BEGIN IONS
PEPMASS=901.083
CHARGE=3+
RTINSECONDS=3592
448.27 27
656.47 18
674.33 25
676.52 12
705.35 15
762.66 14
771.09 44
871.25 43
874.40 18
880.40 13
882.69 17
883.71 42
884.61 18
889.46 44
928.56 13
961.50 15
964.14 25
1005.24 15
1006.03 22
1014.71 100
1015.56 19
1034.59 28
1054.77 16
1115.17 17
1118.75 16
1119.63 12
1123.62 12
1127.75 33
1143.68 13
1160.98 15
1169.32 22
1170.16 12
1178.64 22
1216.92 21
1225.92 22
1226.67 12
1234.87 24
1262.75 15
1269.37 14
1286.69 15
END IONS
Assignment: MTIQTVTADSIMM(ox)NNEDNDITLSK
Match confidence: very likely
Other candidates: MTIQTVTADSIM(ox)MNNEDNDITLSK [long shot]
PTMs: oxidation on M13
Formula: C109H185N29O44S3
Calculated monoisotopic mass: 2700.2292 Da
Bond coverage: 11 of 23
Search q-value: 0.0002
Order not shown by the fragments: M1-I3, Q4-V6, S10-I11, E16-N18, D19-I20, T21-K24
Peak annotations, taking the likeliest candidate: y4 = 448.27; y6 = 676.52; y9 = 1034.59; y11 = 1262.75; y12^2+ = 705.35; y13^2+ = 771.09; y15^2+ = 871.25; y16^2+ = 928.56; y17^2+ = 964.14; y18^2+ = 1014.71; y21^2+ = 1178.64; b6 = 674.33; b9 = 961.50; b20^2+ = 1127.75; b20-H2O^2+ = 1118.75; b22^2+ or y22^2+ = 1234.87

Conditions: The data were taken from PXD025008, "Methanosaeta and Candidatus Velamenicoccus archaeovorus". Sample details: run type: fraction series; organism: Methanosaeta and Candidatus Velamenicoccus archaeovorus (enrichment culture); material: cells; medium: methanogenic medium with limonene as carbon source; extract: 10 000 S pellet (10kS cells); fraction: gel slice 02. The peptides come from proteins digested with trypsin. Fragment spectra were generated by CID and measured on LTQ Orbitrap Velos. MS2 resolution: low (0.5 m/z tolerance).